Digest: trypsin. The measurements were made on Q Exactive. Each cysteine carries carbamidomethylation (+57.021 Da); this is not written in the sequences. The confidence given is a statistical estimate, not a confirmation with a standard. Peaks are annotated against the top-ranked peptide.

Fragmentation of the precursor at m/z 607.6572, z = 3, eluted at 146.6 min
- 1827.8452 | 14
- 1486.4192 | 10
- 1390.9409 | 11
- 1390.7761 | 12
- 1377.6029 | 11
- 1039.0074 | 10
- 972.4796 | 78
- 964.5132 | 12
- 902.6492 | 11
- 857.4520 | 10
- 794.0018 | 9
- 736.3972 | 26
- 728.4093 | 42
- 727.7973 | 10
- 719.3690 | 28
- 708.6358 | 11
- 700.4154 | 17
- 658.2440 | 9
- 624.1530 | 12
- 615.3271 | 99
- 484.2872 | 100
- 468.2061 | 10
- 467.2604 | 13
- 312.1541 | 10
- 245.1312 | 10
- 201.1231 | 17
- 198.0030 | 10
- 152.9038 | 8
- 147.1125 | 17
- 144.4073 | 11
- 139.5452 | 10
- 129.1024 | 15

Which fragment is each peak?
m/z 129.10: y1-H2O
m/z 147.11: y1
m/z 201.12: internal SL
m/z 245.13: internal ML
m/z 467.26: b4-NH3
m/z 484.29: b4
m/z 615.33: b5
m/z 700.42: a6
m/z 719.37: y6-NH3
m/z 728.41: b6
m/z 736.40: y6
m/z 857.45: b7
m/z 964.51: y8
m/z 972.48: b8

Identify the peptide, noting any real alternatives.
RLVDMLEDIQNSLFK
Conf.: 99%

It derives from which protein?
Bifunctional glutamate/proline--tRNA ligase (EPRS1, A0A671YUF6), residues 1563 to 1577.